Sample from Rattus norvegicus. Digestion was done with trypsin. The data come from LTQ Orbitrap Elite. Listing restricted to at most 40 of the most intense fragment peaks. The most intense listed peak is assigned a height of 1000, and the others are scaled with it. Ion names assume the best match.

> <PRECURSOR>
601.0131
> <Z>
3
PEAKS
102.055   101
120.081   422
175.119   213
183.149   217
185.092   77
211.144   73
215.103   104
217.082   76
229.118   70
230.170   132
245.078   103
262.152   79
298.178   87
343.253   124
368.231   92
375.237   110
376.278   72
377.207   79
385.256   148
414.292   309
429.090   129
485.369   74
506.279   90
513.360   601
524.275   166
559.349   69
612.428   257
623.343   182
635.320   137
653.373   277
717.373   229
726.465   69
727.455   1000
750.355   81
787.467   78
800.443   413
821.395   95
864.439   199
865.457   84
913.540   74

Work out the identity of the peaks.
Imm-F: 120.081
y1+: 175.119
int(PL-CO): 183.149
int(PL): 211.144
int(VD): 215.103
tag ion: 230.170
b1+: 343.253
y3-NH3+: 368.231
y3+: 385.256
b2+: 414.292
a3+: 485.369
b3+: 513.360
b4+: 612.428
y6-CH4SO+: 653.373
y6+: 717.373
b5+: 727.455
y7-CH4SO+: 800.443
y7+: 864.439

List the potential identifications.
(+229.16)-LAVVDPLFGM(+15.99)QPIR
Confidence: high
Other candidates: none in contention

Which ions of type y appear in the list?
y1, y3, y6 and y7.

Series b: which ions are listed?
b1, b2, b3, b4 and b5.

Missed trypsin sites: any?
It has none.

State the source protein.
Asparagine synthetase [glutamine-hydrolyzing] (Asns, P49088), residues 50 to 63.